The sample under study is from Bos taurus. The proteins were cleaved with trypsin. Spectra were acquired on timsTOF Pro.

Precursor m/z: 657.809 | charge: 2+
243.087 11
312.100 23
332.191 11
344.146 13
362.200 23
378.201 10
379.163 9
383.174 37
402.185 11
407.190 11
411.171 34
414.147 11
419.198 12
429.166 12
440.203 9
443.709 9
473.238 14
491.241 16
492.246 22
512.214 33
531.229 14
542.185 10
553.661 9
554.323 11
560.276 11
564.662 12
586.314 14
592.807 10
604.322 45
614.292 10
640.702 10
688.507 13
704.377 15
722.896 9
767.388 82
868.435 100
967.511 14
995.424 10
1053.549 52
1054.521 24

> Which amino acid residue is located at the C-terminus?
Lysine, written K.

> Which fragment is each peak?
y4	362.200
y5 +E	491.241
y6 +I	604.322
y7 +Y	767.388
y8 +T	868.435
y9 +V	967.511
y10 +S	1054.521
y5-H2O	473.238
y6-H2O	586.314
TYI internal	378.201

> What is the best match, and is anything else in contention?
EMSVTYIEASGK
ID confidence: 0.99
Not ruled out: none found

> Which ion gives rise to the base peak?
The peak at m/z 868.435 comes from y8, that is, the last 8 residues (TYIEASGK), charge 1+.